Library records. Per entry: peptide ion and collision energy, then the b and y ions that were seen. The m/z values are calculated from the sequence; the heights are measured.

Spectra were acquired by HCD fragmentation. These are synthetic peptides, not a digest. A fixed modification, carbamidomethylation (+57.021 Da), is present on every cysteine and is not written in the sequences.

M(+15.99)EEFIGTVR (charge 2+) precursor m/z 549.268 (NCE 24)
```
175.12 (0.07) "y1"
274.19 (0.08) "y2"
277.09 (0.56) "b2"
375.24 (0.07) "y3"
406.13 (0.47) "b3"
432.26 (1.00) "y4"
545.34 (0.57) "y5"
553.20 (0.29) "b4"
666.28 (0.15) "b5"
692.41 (0.71) "y6"
821.45 (0.79) "y7"
824.35 (0.02) "b7"
950.49 (0.17) "y8"
```

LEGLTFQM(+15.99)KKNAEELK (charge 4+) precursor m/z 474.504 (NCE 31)
```
147.11 (1.00) "y1"
243.13 (0.51) "b2"
260.20 (0.61) "y2"
300.16 (0.13) "b3"
389.24 (0.18) "y3"
398.22 (0.03) "b10(3+)"
412.22 (0.02) "y10(3+)"
416.23 (0.05) "y7(2+)"
436.23 (0.03) "b11(3+)"
461.24 (0.12) "y11(3+)"
480.28 (0.11) "y8(2+)"
494.93 (0.35) "y12(3+)"
514.29 (0.05) "b5"
518.28 (0.19) "y4"
532.62 (0.10) "y13(3+)"
551.63 (0.33) "y14(3+)"
553.80 (0.20) "y9(2+)"
583.63 (0.05) "b15(3+)"
589.32 (0.48) "y5"
617.83 (0.17) "y10(2+)"
691.36 (0.49) "y11(2+)"
703.36 (0.15) "y6"
741.88 (0.77) "y12(2+)"
798.43 (0.04) "y13(2+)"
831.46 (0.10) "y7"
959.55 (0.04) "y8"
```

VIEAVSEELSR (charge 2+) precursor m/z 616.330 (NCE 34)
```
175.12 (0.37) "y1"
213.16 (0.42) "b2"
262.15 (0.07) "y2"
342.20 (0.16) "b3"
375.24 (0.09) "y3"
413.24 (0.13) "b4"
504.28 (0.10) "y4"
633.32 (0.14) "y5"
720.35 (0.73) "y6"
819.42 (0.52) "y7"
890.46 (0.46) "y8"
1019.50 (1.00) "y9"
1132.58 (0.06) "y10"
```

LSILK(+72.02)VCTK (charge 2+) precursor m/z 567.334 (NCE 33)
```
147.11 (1.00) "y1"
201.12 (0.79) "b2"
248.16 (0.24) "y2"
314.21 (0.48) "b3"
427.29 (0.21) "b4"
```

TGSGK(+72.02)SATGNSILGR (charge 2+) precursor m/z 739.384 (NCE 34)
```
159.08 (0.07) "b2"
175.12 (0.12) "y1"
232.14 (0.14) "y2"
246.11 (0.04) "b3"
303.13 (0.02) "b4"
345.22 (0.11) "y3"
458.31 (0.03) "y4"
503.25 (0.07) "b5"
545.34 (0.06) "y5"
659.38 (0.06) "y6"
716.40 (0.28) "y7"
817.45 (0.41) "y8"
888.49 (0.42) "y9"
975.52 (1.00) "y10"
1175.64 (0.10) "y11"
1232.66 (0.06) "y12"
1319.69 (0.03) "y13"
```

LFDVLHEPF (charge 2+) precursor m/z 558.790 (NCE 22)
```
166.09 (0.03) "y1"
261.16 (0.44) "b2"
263.14 (0.20) "y2"
376.19 (0.19) "b3"
392.18 (0.03) "y3"
427.72 (0.02) "b7(2+)"
475.26 (0.07) "b4"
476.25 (0.08) "b8(2+)"
502.25 (0.07) "y8(2+)"
529.24 (0.11) "y4"
588.34 (0.03) "b5"
642.32 (0.17) "y5"
725.40 (0.06) "b6"
741.39 (0.15) "y6"
854.44 (0.18) "b7"
856.42 (1.00) "y7"
951.49 (0.01) "b8"
1003.49 (0.21) "y8"
```